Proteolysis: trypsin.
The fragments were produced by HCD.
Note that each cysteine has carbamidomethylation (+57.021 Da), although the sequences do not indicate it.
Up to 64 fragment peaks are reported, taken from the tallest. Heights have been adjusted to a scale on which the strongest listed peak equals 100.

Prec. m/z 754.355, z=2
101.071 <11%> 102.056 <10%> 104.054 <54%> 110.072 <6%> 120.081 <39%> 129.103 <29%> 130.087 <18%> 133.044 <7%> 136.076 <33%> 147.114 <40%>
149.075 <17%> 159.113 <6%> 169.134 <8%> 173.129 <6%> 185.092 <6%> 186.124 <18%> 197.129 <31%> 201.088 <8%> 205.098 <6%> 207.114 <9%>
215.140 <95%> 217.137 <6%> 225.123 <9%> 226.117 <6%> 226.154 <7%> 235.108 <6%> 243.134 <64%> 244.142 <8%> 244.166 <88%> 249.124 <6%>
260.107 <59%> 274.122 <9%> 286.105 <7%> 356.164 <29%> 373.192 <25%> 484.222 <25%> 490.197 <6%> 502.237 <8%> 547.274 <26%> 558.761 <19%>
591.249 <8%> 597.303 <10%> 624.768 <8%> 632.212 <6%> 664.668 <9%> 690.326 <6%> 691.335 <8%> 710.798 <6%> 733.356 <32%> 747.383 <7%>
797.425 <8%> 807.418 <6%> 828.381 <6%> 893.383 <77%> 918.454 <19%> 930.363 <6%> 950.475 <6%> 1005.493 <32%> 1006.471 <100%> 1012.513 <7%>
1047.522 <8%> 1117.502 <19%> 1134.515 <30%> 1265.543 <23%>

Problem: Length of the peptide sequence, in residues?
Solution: 12 amino acid residues.

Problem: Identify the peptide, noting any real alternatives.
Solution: ELMQLCWSSEPK [firm]

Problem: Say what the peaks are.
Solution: 101.071 -> imm. Q | 102.056 -> a1 | 104.054 -> imm. M | 129.103 -> y1-H2O | 130.087 -> y1-NH3 | 133.044 -> imm. C(cam) | 147.114 -> y1 | 215.140 -> a2 | 225.123 -> b2-H2O | 226.154 -> y2-H2O | 243.134 -> b2 | 244.166 -> y2 | 260.107 -> internal MQ | 274.122 -> internal LC | 356.164 -> b3-H2O | 373.192 -> internal LMQ | 484.222 -> b4-H2O | 490.197 -> internal WSSE | 502.237 -> b4 | 547.274 -> y5 | 558.761 -> y9-H2O++ | 597.303 -> b5-H2O | 624.768 -> y10-NH3++ | 733.356 -> y6 | 893.383 -> y7 | 1006.471 -> y8 | 1134.515 -> y9

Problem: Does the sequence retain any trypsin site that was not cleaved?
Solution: Zero missed sites.